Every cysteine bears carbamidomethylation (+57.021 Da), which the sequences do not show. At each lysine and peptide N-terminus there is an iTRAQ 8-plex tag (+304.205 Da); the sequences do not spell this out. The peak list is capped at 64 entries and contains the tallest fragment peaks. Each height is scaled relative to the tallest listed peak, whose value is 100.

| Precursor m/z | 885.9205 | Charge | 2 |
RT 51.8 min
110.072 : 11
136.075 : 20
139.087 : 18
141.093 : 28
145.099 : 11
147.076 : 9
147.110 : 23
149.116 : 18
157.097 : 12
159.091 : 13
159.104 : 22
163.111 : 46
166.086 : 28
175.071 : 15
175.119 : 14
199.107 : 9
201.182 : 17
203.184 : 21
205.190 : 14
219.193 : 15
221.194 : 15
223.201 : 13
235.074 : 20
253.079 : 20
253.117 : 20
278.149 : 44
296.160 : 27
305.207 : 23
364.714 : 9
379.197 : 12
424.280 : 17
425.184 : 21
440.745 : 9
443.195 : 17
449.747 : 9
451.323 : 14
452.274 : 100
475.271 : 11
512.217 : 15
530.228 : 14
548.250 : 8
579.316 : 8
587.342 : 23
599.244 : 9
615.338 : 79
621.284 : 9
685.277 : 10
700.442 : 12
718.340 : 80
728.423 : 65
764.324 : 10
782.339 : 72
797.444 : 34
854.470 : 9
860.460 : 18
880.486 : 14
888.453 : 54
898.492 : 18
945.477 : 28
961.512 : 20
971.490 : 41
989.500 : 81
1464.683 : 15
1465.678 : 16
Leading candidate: FYLCTPPTM(ox)SSF (prob. 75%) or FYLCTPP(ox)TMSSF (prob. 20%)
Peak assignments (first sequence):
  136.075 imm(Y)
  147.076 int SS-CO
  166.086 y1
  175.071 int SS
  199.107 int TP
  235.074 int M(ox)S
  253.117 y2
  278.149 int TPP-H2O
  296.160 int TPP
  424.280 a1
  443.195 int PPTM(ox)
  452.274 b1
  530.228 int PPTM(ox)S
  587.342 a2
  615.338 b2
  621.284 y6-CH4SO
  685.277 y6
  700.442 a3
  718.340 y7-CH4SO
  728.423 b3
  764.324 y7-H2O
  782.339 y7
  860.460 a4
  888.453 b4
  961.512 a5
  971.490 b5-H2O
  989.500 b5

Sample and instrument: The sample analysed here came from Penaeus vannamei. Conditions of this sample: material: hepatopancreas; treatment: white spot syndrome virus infection; time: 12 h post infection. Proteolytic enzyme: trypsin. The data come from Q Exactive HF.